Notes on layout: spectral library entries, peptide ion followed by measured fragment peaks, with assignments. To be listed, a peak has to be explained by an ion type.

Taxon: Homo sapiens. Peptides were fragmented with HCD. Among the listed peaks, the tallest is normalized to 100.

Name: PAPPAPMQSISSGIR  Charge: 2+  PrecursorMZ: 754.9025
141.103 7 a2+
169.098 8 b2+
175.119 3 y1+
195.113 6 int(PP)
201.108 1 int(PM-CO)
229.102 1 int(PM)
266.151 17 b3+
357.162 2 int(PMQ)
434.245 2 b5+
519.292 5 y5+
538.284 13 y10++
573.801 2 y11++
622.324 7 y12++
632.375 2 y6+
670.856 100 y13++
719.408 8 y7+
847.468 8 y8+
978.504 2 y9+
1075.562 35 y10+
1146.597 7 y11+
1243.653 13 y12+
Estimated confidence: 99%

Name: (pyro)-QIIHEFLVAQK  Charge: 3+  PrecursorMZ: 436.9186
110.072 20 H immonium
120.082 41 F immonium
129.103 30 y1-H2O+
130.087 18 y1-NH3+
143.119 6 int(VA-CO)
147.114 35 y1+
171.114 10 int(VA)
197.130 32 a2+
200.104 25 int(AQ)
249.100 11 int(HE-H2O)
251.152 14 int(IH)
257.162 23 y2-H2O+
258.146 46 y2-NH3+
267.110 19 int(HE)
275.173 21 y2+
299.174 13 int(VAQ)
346.211 94 y3+
380.195 12 int(IHE)
445.280 100 y4+
447.277 20 a4+
475.270 45 b4+
486.275 8 y8++
527.264 5 int(IHEF)
558.364 16 y5+
576.317 14 a5+
604.313 93 b5+
723.387 17 a6+
751.382 80 b6+
864.465 13 b7+
Estimated confidence: 99%

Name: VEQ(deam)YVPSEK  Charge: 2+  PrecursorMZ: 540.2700
136.076 4 Y immonium
147.113 3 y1+
201.124 58 a2+
229.118 36 b2+
258.146 3 y2-H2O+
296.126 3 int(PSE-H2O)
314.134 4 int(PSE)
358.161 4 b3+
363.187 6 y3+
442.229 6 y4-H2O+
460.241 100 y4+
559.312 6 y5+
722.374 20 y6+
833.406 4 y7-H2O+
851.412 49 y7+
962.439 4 y8-H2O+
980.465 18 y8+
Estimated confidence: 99%